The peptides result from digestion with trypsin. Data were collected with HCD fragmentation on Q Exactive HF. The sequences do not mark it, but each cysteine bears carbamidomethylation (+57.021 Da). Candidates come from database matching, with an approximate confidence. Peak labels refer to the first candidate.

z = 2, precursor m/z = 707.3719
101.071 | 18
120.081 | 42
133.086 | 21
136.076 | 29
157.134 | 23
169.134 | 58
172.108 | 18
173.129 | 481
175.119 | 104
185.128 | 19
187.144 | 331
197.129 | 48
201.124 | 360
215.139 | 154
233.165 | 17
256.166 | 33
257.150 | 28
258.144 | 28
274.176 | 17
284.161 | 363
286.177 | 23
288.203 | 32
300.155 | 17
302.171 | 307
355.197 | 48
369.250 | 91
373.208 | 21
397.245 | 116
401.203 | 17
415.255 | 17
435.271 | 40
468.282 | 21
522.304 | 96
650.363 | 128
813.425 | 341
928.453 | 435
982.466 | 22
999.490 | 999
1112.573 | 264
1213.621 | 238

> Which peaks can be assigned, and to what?
175.119 y1 +R, 288.203 y2 +L, 435.271 y3 +F, 522.304 y4 +S, 650.363 y5 +Q, 813.425 y6 +Y, 928.453 y7 +D, 999.490 y8 +A, 1112.573 y9 +I, 1213.621 y10 +T, 201.124 b2 +SL, 302.171 b3 +T, 415.255 b4 +I, 982.466 y8-NH3, 284.161 b3-H2O, 397.245 b4-H2O, 468.282 b5-H2O, 173.129 a2, 274.176 a3, 157.134 int. IA-CO, 185.128 int. IA, 187.144 int. LT-CO, 197.129 int. LT-H2O, 215.139 int. LT, 286.177 int. TIA, 300.155 int. IAD, 401.203 int. TIAD, 101.071 Imm-Q, 120.081 Imm-F, 136.076 Imm-Y

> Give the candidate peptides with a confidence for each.
SLTIADYQSFLR 0.99

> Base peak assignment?
Peak at m/z 999.490, assigned y8: the last 8 residues (ADYQSFLR), charge 1+.

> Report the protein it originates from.
HlyB family (hlyB, P74176), residues 2 to 13.

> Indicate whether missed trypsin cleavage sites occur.
Zero missed sites.

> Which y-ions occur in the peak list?
y1, y2, y3, y4, y5, y6, y7, y8, y9 and y10.